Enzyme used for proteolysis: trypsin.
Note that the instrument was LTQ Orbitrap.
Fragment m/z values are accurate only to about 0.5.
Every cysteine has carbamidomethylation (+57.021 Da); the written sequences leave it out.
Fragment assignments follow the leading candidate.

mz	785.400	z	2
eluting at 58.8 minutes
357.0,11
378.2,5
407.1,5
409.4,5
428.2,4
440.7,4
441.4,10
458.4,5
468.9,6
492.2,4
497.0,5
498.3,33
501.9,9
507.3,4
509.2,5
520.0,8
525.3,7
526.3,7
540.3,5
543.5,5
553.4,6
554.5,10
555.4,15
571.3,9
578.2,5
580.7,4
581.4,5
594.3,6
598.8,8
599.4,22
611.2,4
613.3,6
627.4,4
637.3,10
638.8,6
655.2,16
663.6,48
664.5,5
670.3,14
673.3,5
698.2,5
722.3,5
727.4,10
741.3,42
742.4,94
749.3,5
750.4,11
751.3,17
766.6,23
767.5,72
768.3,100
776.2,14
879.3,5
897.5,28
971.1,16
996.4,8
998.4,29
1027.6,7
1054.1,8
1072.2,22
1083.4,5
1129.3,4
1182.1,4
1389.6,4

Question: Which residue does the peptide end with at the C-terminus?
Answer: Arginine, R.

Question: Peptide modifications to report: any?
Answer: Reportable modification: yes; a heavy SILAC label on R14.

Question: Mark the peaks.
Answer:
ion	m/z
y3 +PYR[+6.0201]	441.4
y4 +G	498.3
y5 +T	599.4
y6 +Q	727.4
y8 +LG	897.5
y9 +V	996.4
b6	673.3
b13	1389.6
y5-H2O	581.4
b6-H2O	655.2
b7-H2O	768.3
p-H2O++	776.2

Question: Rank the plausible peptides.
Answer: ELDESVLGQTGPYR[+6.0201]
Chance of being right: 99%
Competing matches: none

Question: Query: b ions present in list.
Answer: b6 and b13.

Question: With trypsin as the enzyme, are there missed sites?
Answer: Missed sites: 0.

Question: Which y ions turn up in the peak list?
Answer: y3, y4, y5, y6, y8 and y9.